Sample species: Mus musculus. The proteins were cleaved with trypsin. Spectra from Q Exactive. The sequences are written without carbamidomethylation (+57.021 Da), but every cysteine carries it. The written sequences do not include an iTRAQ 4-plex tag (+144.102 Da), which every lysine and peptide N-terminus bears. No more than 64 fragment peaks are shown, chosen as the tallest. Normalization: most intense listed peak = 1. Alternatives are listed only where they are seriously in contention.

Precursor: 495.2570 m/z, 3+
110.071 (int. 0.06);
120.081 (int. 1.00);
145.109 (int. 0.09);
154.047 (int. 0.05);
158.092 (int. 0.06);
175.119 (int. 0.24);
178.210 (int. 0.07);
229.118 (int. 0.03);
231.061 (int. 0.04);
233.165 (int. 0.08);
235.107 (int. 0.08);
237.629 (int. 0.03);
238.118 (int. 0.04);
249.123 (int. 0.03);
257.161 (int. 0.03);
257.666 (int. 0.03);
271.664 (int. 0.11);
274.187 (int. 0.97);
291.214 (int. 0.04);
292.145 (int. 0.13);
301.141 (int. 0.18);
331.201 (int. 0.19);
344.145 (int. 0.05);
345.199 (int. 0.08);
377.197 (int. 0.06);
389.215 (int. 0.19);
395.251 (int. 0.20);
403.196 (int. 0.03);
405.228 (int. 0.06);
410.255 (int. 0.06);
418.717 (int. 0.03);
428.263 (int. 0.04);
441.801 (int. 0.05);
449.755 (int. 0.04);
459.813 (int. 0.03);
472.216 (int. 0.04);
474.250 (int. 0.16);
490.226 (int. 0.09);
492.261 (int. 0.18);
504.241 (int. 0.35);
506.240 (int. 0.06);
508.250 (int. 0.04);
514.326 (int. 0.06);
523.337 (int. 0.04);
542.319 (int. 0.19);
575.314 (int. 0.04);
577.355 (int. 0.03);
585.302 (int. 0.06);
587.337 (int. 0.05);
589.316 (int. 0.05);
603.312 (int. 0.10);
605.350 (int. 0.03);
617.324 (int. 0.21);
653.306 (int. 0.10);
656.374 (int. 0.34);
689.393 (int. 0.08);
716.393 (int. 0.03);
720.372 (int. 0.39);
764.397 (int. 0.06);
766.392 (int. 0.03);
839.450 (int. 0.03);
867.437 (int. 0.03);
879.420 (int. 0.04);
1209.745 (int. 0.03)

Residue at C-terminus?
R, arginine.

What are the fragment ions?
120.081 (immonium F), 145.109 (intact tag), 158.092 (y1-NH3), 175.119 (y1), 229.118 (int(LD)), 231.061 (int(DD)), 257.161 (y2-NH3), 274.187 (y2), 292.145 (b1), 344.145 (int(LDD)), 389.215 (y3), 405.228 (b2), 428.263 (b3-CH4SO), 474.250 (b3-H2O), 492.261 (b3), 504.241 (y4), 587.337 (b4-H2O), 605.350 (b4), 617.324 (y5), 656.374 (b5-CH4SO), 720.372 (b5), 764.397 (y6), 839.450 (a6), 867.437 (b6), 879.420 (y7)

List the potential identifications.
M[Oxidation]LSLDFLDDVR [99%]

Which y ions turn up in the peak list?
y1, y2, y3, y4, y5, y6 and y7.

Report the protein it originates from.
Signal peptidase complex catalytic subunit SEC11A (Sec11a, Q9R0P6), residues 1 to 11.